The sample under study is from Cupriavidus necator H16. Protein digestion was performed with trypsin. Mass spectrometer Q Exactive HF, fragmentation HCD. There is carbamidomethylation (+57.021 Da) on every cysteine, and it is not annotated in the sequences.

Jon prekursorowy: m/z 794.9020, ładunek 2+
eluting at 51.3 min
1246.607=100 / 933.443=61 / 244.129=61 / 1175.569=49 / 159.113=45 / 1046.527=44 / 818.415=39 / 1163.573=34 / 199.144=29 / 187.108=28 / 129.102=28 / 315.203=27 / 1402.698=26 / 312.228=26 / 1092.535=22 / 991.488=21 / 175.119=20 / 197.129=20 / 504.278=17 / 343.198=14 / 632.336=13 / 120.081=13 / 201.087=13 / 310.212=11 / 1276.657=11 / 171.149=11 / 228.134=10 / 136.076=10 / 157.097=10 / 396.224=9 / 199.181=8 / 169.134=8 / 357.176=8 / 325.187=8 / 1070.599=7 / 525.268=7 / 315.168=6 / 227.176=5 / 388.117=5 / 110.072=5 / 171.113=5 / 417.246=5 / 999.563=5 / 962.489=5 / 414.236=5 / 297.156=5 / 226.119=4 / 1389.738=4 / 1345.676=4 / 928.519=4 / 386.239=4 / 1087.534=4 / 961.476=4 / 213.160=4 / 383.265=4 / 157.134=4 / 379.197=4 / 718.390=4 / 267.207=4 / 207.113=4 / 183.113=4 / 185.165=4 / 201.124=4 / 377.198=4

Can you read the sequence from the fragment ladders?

For the precursor at m/z 794.9020 in charge state 2+, the neutral mass is 1587.789 Da.

y series, C-terminal end first, starting from the mass of water plus a proton (19.018):
y1 175.119: +156.101 = R
y3 417.246: +242.127 = a gap (could be E + L/I, or K + N, in either order)
y4 504.278: +87.032 = S
y5 632.336: +128.058 = Q
y6 818.415: +186.079 = W
y7 933.443: +115.028 = D
y8 1046.527: +113.084 = L/I
y9 1175.569: +129.042 = E
y10 1246.607: +71.038 = A
y11 1345.676: +99.069 = V
y12 1402.698: +57.022 = G
Delta mass, final y ion to intact peptide (MH+): 186.10 = a gap (could be W, or S + V, in either order)

b series, N-terminal residue first, counted from a proton (1.007):
b2 187.108: +186.101 = a gap (could be S + V, in either order)
b3 244.129: +57.021 = G
b4 343.198: +99.069 = V
b5 414.236: +71.038 = A

The steps fix <186.101>GVAELDWQS<242.127>R, where a mass stands for residues that they leave open. L stands for leucine or isoleucine, which have the same mass.

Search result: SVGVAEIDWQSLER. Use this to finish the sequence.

186.101 = SV (calculated 186.100)
242.127 = LE (calculated 242.127)
Total: 1587.789 Da calculated, 1587.789 Da from the precursor.

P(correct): 99%
Annotation: 1246.61 (y10); 933.44 (y7); 244.13 (b3); 1175.57 (y9); 159.11 (a2); 1046.53 (y8); 818.42 (y6); 187.11 (b2); 129.10 (internal-VG-CO); 315.20 (a4); 1402.70 (y12); 175.12 (y1); 504.28 (y4); 343.20 (b4); 632.34 (y5); 201.09 (internal-AE); 228.13 (internal-GVA); 157.10 (internal-VG); 396.22 (b5-H2O); 357.18 (internal-GVAE); 325.19 (b4-H2O); 525.27 (b6-H2O); 171.11 (internal-VA); 417.25 (y3); 414.24 (b5); 226.12 (b3-H2O); 1345.68 (y11); 386.24 (a5); 183.11 (internal-SL-H2O); 201.12 (internal-SL)
Probable second peptide in the scan: VVLIATGSEVEIAMR/2 at m/z 794.44, with 199.14 (b2); 312.23 (b3); 377.20 (y3); 718.39 (y6); 991.49 (y9); 1092.54 (y10); 1163.57 (y11); 1276.66 (y12); 1389.74 (y13)